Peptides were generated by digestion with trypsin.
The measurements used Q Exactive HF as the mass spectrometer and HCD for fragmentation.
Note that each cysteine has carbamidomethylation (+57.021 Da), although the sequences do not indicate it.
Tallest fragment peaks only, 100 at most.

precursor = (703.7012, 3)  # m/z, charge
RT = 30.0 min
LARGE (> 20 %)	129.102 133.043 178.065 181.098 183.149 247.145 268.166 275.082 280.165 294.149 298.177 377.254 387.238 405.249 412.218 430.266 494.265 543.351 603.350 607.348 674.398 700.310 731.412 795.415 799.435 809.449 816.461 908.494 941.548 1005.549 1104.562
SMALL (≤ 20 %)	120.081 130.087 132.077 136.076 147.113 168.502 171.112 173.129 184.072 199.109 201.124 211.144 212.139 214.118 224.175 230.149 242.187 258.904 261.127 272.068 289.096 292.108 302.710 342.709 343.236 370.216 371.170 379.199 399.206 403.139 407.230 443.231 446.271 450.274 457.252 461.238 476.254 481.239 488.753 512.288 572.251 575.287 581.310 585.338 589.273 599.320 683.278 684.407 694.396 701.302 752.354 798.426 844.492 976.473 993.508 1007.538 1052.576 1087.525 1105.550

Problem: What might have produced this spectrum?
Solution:
1. KIYPTVNCQPLGMISLM[Oxidation]K (almost certain, 99%)

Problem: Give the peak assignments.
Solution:
| m/z | ion |
|---|---|
| 147.113 | y1 |
| 294.149 | y2 |
| 407.230 | y3 |
| 494.265 | y4 |
| 607.348 | y5 |
| 795.415 | y7 |
| 908.494 | y8 |
| 1005.549 | y9 |
| 242.187 | b2 |
| 405.249 | b3 |
| 603.350 | b5 |
| 816.461 | b7 |
| 488.753 | b8 2+ |
| 1104.562 | b9 |
| 129.102 | y1-H2O |
| 130.087 | y1-NH3 |
| 230.149 | y2-CH4SO |
| 343.236 | y3-CH4SO |
| 430.266 | y4-CH4SO |
| 476.254 | y4-H2O |
| 543.351 | y5-CH4SO |
| 731.412 | y7-CH4SO |
| 844.492 | y8-CH4SO |
| 941.548 | y9-CH4SO |
| 224.175 | b2-H2O |
| 387.238 | b3-H2O |
| 585.338 | b5-H2O |
| 684.407 | b6-H2O |
| 342.709 | b6-H2O 2+ |
| 799.435 | b7-NH3 |
| 1087.525 | b9-NH3 |
| 377.254 | a3 |
| 268.166 | internal PLG |
| 280.165 | internal PTV-H2O |
| 298.177 | internal PTV |
| 399.206 | internal PLGM |
| 403.139 | internal NCQ |
| 412.218 | internal PTVN |
| 461.238 | internal YPTV |
| 512.288 | internal PLGMI |
| 572.251 | internal PTVNC |
| 599.320 | internal PLGMIS |
| 700.310 | internal PTVNCQ |
| 133.043 | immonium C(cam) |
| 136.076 | immonium Y |

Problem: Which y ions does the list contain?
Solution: y1, y2, y3, y4, y5, y7, y8 and y9.